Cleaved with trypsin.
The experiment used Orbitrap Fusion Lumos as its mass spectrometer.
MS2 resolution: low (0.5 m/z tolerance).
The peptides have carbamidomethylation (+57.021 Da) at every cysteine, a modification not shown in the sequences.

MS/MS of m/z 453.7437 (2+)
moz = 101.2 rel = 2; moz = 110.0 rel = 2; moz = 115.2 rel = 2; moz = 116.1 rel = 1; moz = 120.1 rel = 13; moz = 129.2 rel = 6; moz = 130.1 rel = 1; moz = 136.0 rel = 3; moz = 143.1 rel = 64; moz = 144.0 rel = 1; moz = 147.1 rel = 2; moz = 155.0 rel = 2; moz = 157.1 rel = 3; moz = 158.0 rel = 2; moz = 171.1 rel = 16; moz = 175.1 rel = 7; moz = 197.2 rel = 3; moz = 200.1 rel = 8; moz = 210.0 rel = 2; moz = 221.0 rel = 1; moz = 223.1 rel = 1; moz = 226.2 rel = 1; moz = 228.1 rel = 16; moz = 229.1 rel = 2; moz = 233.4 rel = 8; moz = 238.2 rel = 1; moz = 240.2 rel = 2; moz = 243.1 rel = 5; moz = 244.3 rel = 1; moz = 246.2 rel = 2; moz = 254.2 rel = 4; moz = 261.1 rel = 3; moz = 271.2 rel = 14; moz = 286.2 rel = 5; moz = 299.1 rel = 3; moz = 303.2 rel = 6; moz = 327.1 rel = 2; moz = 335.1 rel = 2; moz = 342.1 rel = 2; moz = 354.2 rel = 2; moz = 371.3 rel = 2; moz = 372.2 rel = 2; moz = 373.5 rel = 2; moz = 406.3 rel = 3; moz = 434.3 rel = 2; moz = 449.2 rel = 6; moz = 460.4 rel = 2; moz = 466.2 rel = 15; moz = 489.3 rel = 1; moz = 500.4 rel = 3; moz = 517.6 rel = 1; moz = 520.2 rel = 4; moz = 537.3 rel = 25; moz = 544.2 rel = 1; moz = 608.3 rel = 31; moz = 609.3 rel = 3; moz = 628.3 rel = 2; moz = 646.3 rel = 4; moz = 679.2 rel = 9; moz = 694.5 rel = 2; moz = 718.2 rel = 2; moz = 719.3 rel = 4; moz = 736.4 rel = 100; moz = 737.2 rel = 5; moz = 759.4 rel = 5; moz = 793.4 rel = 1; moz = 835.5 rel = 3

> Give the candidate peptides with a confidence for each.
AVGAAAYGAR
Conf.: almost certain
Alternatives: none

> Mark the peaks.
{"y_1 +R": 175.1, "y_2 +A": 246.2, "y_3 +G": 303.2, "y_4 +Y": 466.2, "y_5 +A": 537.3, "y_6 +A": 608.3, "y_7 +A": 679.2, "y_8 +G": 736.4, "y_9 +V": 835.5, "b_2 +AV": 171.1, "b_3 +G": 228.1, "b_4 +A": 299.1, "y_1-H2O": 157.1, "y_3-NH3": 286.2, "y_4-NH3": 449.2, "y_5-NH3": 520.2, "y_8-NH3": 719.3, "a_2": 143.1, "a_3": 200.1, "a_4": 271.2, "imm Y": 136.0, "y_6 iso1": 609.3, "y_8 iso1": 737.2}

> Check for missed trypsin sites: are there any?
The peptide contains none.

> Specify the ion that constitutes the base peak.
The ion y_8 gives the peak at m/z 736.4; it corresponds to the last 8 residues (GAAAYGAR), charge 1+.